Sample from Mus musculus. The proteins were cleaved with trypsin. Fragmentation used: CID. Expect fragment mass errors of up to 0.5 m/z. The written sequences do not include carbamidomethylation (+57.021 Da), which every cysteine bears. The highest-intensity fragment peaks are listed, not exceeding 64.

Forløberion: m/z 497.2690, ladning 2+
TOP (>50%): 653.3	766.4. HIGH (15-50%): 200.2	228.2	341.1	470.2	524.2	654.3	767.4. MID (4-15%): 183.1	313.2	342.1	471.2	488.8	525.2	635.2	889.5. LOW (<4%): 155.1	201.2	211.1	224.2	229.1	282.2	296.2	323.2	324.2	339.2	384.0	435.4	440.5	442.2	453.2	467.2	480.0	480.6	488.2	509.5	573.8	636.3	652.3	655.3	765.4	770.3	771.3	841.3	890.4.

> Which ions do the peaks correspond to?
{"y2": 224.2, "y3": 339.2, "y5": 524.2, "y6": 653.3, "y7": 766.4, "y8++": 440.5, "b2": 228.2, "b3": 341.1, "b4": 470.2, "b7": 770.3, "y6-H2O": 635.2, "b2-NH3": 211.1, "b3-H2O": 323.2, "b3-NH3": 324.2, "b4-NH3": 453.2, "a2": 200.2, "a3": 313.2, "b4 M+1": 471.2, "y5 M+1": 525.2, "y6 M+1": 654.3, "y7 M+1": 767.4, "b7 M+1": 771.3}

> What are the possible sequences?
NLLEGQDAK[Label:13C(6)]
Chance of being right: 0.99

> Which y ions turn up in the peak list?
y2, y3, y5, y6, y7 and y8.